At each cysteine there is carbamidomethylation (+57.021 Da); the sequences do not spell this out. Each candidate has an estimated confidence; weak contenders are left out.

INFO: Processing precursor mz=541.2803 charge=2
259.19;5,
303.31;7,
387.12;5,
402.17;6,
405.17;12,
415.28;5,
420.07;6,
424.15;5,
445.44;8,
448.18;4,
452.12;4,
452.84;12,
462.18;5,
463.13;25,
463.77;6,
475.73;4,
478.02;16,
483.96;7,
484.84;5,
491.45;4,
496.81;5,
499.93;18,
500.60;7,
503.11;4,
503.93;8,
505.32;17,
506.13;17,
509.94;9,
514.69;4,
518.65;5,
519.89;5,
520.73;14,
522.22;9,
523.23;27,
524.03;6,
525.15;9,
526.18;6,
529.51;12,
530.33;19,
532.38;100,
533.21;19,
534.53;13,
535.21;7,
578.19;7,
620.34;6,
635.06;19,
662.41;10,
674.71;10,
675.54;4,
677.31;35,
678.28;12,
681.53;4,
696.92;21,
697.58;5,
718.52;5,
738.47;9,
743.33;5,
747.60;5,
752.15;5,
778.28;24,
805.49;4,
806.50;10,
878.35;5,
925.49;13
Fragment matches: y3 +VGK = 303.31 | y5 +TE = 533.21 | y6 +S = 620.34 | y7 +G = 677.31 | y8 +T = 778.28 | y9 +F = 925.49 | y9++ = 463.13 | b4 = 405.17 | b5 +G = 462.18 | b9 = 878.35 | y4-NH3 = 415.28 | b4-H2O = 387.12 | prec-H2O++ = 532.38 | y7 isotope = 678.28
Match: VGFTGSTEVGK, probability 0.99
Calculated monoisotopic mass: 1080.5451 Da; Precursor mass error: +0.8 ppm; Bond coverage: 7 of 10; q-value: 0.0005; Taxon: Ceratopteris richardii; Measured neutral mass: 1080.546 Da; Residues whose order the peaks leave open: V1-G2, T7-E8, G10-K11

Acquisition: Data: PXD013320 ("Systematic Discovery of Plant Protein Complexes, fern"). The sample was obtained from Ceratopteris richardii. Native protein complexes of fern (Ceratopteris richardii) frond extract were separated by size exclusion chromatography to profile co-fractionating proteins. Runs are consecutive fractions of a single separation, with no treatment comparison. The sample: run type: fraction series; material: frond extract; extract: native extract, size exclusion chromatography. Peptides were generated by digestion with trypsin. Spectrometer: Orbitrap Fusion. Fragments were measured at unit resolution, so match them within 0.5 m/z.